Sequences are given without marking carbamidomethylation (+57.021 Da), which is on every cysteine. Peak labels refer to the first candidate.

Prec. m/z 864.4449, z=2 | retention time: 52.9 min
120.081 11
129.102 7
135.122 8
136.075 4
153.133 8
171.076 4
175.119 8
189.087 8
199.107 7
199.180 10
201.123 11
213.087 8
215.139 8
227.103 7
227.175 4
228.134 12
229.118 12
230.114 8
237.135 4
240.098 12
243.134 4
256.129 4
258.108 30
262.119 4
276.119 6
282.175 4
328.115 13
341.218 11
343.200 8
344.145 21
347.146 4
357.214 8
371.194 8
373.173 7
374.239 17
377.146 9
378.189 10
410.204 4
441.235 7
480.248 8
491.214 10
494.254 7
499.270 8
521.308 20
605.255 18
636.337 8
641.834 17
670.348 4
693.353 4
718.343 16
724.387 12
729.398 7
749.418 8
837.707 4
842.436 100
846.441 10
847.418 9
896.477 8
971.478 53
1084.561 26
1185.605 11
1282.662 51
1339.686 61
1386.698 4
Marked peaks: 175.119 y_1+ +R; 842.436 y_7+; 971.478 y_8+ +E; 1084.561 y_9+ +L; 1185.605 y_10+ +T; 1282.662 y_11+ +P; 641.834 y_11++; 1339.686 y_12+ +G; 670.348 y_12++; 189.087 b_2+ +ST; 276.119 b_3+ +S; 171.076 b_2-H2O+; 258.108 b_3-H2O+; 371.194 b_4-H2O+; 199.107 internal PT; 201.123 internal SL; 215.139 internal TL; 227.103 internal EP; 229.118 internal EV; 243.134 internal LE; 256.129 internal GPT; 441.235 internal PTLE
Rank 1: STSLGPTLEPEEVVNR
Chance of being right: 99%
Competing matches: -
Mods: none | Calculated monoisotopic mass: 1726.8737 Da | Mass error: +0.9 ppm | Backbone bonds with an ion: 9 of 15 | Protein's organism: Homo sapiens | Measured neutral mass: 1726.875 Da | Order taken from the database: S1-T2, P10-N15

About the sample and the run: The biological material was derived from Homo sapiens. Experimental condition: strain: HCA2-hTert; material: primary fibroblasts; genotype: ATG7 knockout; treatment: heavy SILAC labeling (13C6 Arg, 13C6 Lys); time: 4 days of labeling; medium: SILAC MEM with 15% dialyzed FBS; setting: confluent quiescent culture. Precursors were fragmented using HCD.